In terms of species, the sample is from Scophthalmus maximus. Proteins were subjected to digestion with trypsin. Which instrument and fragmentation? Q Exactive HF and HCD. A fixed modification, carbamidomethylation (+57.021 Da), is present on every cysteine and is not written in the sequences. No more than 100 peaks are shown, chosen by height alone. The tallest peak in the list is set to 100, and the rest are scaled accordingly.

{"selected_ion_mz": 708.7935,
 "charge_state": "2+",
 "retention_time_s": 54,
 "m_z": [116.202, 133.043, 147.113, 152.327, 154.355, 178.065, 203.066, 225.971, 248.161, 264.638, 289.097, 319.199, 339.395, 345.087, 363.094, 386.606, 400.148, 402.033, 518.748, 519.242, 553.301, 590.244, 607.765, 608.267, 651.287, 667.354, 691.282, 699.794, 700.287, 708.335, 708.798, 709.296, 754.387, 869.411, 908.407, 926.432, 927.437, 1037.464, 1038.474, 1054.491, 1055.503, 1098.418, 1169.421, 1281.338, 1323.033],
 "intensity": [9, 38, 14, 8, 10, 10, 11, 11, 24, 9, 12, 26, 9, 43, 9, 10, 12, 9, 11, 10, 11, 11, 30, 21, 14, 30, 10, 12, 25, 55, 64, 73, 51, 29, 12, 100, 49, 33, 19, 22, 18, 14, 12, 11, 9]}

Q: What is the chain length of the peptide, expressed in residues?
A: Residue count: 14.

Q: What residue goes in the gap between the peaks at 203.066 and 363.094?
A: Gap of 160.028 observed, consistent with residue mass 160.031 for cysteine (C) with carbamidomethylation.

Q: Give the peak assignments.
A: 147.11 [y1 +K]; 248.16 [y2 +T]; 319.20 [y3 +A]; 667.35 [y7]; 754.39 [y8 +S]; 869.41 [y9 +D]; 926.43 [y10 +G]; 1054.49 [y11 +Q]; 607.77 [y12(2+) +C]; 651.29 [y13(2+) +S]; 203.07 [b2 +DS]; 363.09 [b3 +C]; 1169.42 [b12]; 1037.46 [y11-NH3]; 518.75 [y11-H2O(2+)]; 519.24 [y11-NH3(2+)]; 345.09 [b3-H2O]; 699.79 [p-H2O(2+)]; 700.29 [p-NH3(2+)]; 708.80 [p(2+)]; 289.10 [int. CQ]; 133.04 [immonium C(cam)]; 608.27 [y12(2+) isotope]; 709.30 [p(2+) isotope]; 927.44 [y10 isotope]; 1038.47 [y11-NH3 isotope]; 1055.50 [y11 isotope]

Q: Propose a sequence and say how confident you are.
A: DSCQGDSGGPHATK, probability 99%

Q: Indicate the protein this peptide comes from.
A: Coagulation factor IX (SMAX5B_006790, A0A2U9B7K1), residues 501 to 514.